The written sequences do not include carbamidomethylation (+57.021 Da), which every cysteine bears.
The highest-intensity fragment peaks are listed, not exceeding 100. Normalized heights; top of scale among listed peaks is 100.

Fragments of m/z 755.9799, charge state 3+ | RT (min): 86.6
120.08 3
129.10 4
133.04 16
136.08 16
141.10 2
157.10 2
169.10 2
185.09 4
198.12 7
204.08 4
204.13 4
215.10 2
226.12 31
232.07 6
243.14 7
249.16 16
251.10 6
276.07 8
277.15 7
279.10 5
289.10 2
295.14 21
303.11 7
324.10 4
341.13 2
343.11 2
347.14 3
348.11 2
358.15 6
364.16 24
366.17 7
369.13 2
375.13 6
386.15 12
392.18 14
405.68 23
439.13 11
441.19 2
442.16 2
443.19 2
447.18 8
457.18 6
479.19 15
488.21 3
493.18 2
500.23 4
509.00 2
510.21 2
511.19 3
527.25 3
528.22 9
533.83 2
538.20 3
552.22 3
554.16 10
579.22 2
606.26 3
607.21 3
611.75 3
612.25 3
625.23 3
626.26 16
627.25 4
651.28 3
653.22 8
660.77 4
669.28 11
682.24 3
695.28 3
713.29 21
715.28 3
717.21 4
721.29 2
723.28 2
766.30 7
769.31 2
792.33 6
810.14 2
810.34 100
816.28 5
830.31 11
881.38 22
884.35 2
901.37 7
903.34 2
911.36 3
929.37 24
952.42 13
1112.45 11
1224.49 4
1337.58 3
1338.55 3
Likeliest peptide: LYDYCDVPQCAAPSFDCGK (99%)
Mods: only the fixed ones
Calculated monoisotopic mass: 2264.9177 Da
Precursor error: +0.1 ppm
Matched intensity: 79%
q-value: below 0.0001
From protein: Plasminogen (PLG, P00747)
Protein's organism: Homo sapiens
Neutral mass: 2264.918 Da
Stretches of unproven order: L1-Y2, Y4-C5, P8-Q9, G18-K19
Peak labels: 120.08 = immonium F, 129.10 = y1-H2O, 133.04 = immonium C(cam), 136.08 = immonium Y, 141.10 = int(AP-CO), 157.10 = int(PS-CO), 169.10 = int(AP), 185.09 = int(PS), 198.12 = int(PQ-CO), 204.08 = int(CA-CO), 204.13 = y2, 215.10 = int(DV), 226.12 = int(PQ), 232.07 = int(CA), 249.16 = a2, 251.10 = int(YD-CO), 276.07 = int(CD), 277.15 = b2, 279.10 = int(YD), 289.10 = int(QC), 303.11 = int(CAA), 324.10 = int(YC), 347.14 = y3-NH3, 364.16 = y3, 386.15 = int(PQC), 392.18 = b3, 405.68 = y7++, 439.13 = int(DYC), 441.19 = y8++, 447.18 = int(PSFD), 457.18 = int(PQCA), 479.19 = y4, 528.22 = int(PQCAA), 538.20 = int(YCDV), 554.16 = int(DYCD), 607.21 = int(PSFDC), 611.75 = y11-H2O++, 612.25 = y11-H2O++ iso1, 626.26 = y5, 660.77 = y12-NH3++, 669.28 = y12++, 695.28 = y6-H2O, 713.29 = y6, 715.28 = b5, 792.33 = y7-H2O, 810.34 = y7, 830.31 = b6, 881.38 = y8, 901.37 = a7, 911.36 = b7-H2O, 929.37 = b7, 952.42 = y9, 1112.45 = y10

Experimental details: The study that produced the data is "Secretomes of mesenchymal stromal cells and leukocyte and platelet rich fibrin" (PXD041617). Taxon: Homo sapiens. Experimental condition: material: L-PRF conditioned medium; extract: conditioned medium, 3 kDa ultrafiltration. Digestion protease: trypsin. These are HCD spectra acquired on LTQ Orbitrap Elite.